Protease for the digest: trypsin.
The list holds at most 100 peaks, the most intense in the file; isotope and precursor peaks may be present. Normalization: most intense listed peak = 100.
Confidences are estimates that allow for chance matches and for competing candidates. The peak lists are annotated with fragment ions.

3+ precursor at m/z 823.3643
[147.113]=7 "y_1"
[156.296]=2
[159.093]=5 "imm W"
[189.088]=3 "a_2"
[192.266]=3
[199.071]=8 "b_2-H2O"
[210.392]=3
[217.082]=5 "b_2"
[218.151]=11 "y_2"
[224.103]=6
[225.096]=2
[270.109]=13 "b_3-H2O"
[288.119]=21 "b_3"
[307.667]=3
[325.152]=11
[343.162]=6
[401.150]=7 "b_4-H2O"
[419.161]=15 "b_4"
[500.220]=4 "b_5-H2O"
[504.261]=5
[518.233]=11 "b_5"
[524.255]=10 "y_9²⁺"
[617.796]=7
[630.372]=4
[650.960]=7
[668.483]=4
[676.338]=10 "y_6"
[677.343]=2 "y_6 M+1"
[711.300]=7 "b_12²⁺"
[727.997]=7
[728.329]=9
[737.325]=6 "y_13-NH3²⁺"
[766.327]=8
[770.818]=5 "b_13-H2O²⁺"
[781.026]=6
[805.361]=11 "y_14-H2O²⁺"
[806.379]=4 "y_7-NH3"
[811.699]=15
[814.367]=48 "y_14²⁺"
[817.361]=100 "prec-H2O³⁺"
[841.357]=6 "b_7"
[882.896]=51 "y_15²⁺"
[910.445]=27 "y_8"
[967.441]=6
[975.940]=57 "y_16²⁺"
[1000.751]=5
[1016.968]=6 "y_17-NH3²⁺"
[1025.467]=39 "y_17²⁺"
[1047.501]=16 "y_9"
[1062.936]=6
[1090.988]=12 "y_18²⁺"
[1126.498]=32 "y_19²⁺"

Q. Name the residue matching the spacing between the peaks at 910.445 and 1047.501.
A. Measured gap 137.056 versus residue mass 137.059: a match to histidine (H).

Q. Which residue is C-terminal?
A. Lysine (K).

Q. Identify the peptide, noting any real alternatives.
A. {"ESAMVWHHQEADHSFGSWQAK": "99%"}

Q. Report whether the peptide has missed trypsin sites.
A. No site was missed.